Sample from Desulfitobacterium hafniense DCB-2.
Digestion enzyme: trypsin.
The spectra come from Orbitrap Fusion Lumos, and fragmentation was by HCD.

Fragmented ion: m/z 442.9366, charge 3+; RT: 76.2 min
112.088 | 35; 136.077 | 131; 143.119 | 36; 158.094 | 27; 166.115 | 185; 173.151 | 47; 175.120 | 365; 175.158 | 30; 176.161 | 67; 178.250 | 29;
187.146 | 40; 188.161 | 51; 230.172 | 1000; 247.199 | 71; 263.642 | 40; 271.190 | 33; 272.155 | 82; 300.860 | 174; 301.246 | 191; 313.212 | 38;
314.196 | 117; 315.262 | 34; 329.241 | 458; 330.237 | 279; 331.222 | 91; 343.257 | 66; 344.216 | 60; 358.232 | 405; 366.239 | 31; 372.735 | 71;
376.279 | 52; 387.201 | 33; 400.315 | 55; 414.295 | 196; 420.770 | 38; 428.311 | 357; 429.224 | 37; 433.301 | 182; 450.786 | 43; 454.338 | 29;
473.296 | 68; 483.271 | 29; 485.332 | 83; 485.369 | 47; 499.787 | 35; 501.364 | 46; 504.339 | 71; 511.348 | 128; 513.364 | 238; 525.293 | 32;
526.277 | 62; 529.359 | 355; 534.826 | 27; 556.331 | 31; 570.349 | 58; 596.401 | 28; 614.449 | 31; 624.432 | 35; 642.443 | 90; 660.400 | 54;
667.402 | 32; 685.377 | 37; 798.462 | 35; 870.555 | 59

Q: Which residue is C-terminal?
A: The residue is lysine (K).

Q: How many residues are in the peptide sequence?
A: Residues: 8.

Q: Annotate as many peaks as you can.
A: 376.279 (y1); 433.301 (y2); 504.339 (y3); 667.402 (y4); 343.257 (b1); 414.295 (b2); 513.364 (b3); 660.400 (b4); 596.401 (b4-CH4SO); 315.262 (a1); 485.369 (a3); 136.077 (imm. Y); 230.172 (cleaved tag)

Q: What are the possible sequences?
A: (tmt)-IAVM(ox)YAGK(tmt) [0.99]

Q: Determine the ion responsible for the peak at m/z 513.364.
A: Assignment for m/z 513.364: b3, i.e. the first 3 residues (IAV), charge 1+.

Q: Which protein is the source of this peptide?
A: Oligopeptide/dipeptide ABC transporter, ATPase subunit (Dhaf_3018, B8FZY0), residues 226 to 233.

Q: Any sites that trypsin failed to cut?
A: The peptide contains none.